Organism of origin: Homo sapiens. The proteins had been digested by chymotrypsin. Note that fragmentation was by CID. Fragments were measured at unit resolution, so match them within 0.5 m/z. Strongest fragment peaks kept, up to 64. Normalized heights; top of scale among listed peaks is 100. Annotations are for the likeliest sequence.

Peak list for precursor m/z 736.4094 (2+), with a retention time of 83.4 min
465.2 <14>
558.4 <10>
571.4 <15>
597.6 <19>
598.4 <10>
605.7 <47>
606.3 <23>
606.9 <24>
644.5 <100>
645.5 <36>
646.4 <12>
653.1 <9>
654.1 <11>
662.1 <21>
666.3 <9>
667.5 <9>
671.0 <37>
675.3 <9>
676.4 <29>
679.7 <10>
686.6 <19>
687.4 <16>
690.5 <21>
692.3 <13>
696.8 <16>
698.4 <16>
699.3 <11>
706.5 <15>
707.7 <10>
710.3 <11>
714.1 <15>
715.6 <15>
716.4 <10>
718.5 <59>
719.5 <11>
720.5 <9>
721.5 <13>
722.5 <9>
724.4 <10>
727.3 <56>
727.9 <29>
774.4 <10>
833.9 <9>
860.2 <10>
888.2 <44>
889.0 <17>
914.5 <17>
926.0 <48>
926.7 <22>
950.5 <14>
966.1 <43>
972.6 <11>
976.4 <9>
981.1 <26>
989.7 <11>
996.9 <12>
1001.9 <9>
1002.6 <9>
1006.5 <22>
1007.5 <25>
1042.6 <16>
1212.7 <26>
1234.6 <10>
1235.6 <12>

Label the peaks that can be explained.
y6 = 558.4; b13^2 = 671.0; b6 = 698.4; parent-H2O^2 = 727.3; y8 = 774.4; b8 = 914.5; b10 = 1042.6; b12 = 1212.7

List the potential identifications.
ELVRVTSEGAGLQL [secure, 99%]

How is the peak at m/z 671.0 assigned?
Identity of m/z 671.0: b13^2 - the first 13 residues (ELVRVTSEGAGLQ), charge 2+.

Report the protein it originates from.
Lysosomal alpha-glucosidase (GAA, P10253), residues 888 to 901.

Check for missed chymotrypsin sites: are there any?
2, namely after L2 and L12.

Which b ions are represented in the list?
b6, b8, b10, b12 and b13.